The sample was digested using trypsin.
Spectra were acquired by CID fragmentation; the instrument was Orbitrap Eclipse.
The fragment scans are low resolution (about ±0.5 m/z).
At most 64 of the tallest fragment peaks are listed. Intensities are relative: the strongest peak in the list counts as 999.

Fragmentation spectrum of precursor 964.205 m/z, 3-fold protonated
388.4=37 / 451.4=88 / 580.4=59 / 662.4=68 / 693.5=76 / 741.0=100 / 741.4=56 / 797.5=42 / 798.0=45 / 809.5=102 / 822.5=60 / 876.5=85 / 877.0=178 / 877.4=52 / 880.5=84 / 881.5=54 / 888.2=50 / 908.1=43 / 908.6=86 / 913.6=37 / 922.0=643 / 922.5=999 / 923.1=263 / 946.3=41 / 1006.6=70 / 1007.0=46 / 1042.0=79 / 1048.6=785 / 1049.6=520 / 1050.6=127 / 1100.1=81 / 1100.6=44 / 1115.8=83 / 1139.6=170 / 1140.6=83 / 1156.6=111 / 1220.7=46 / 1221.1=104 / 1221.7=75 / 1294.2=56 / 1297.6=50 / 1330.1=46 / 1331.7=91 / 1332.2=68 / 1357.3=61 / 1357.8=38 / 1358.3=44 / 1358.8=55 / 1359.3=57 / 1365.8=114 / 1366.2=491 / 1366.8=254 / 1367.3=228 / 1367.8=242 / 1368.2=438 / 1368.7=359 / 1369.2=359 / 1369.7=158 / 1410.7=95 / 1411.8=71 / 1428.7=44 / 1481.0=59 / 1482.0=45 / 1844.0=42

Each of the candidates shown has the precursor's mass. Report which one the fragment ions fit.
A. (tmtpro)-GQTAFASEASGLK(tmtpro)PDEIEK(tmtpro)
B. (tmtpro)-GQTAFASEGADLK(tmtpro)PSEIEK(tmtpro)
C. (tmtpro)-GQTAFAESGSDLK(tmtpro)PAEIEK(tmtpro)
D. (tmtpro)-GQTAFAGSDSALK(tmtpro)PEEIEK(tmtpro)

Option: D; peptide: (tmtpro)-GQTAFAGSDSALK(tmtpro)PEEIEK(tmtpro). b and y ion matches: 9 for A, 10 for B, 9 for C and 18 for D.

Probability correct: 99%
Fragment annotation: 451.4 y(1), 580.4 y(2), 662.4 b(4), 693.5 y(3), 741.0 y(7)²⁺, 797.5 y(8)²⁺, 809.5 b(5), 822.5 y(4), 877.0 y(10)²⁺, 880.5 b(6), 881.5 b(6) isotope, 922.0 b(13)²⁺, 1048.6 y(6), 1049.6 y(6) isotope, 1139.6 b(9), 1140.6 b(9) isotope, 1221.1 b(18)²⁺, 1297.6 b(11), 1410.7 b(12), 1411.8 b(12) isotope, 1481.0 y(7), 1482.0 y(7) isotope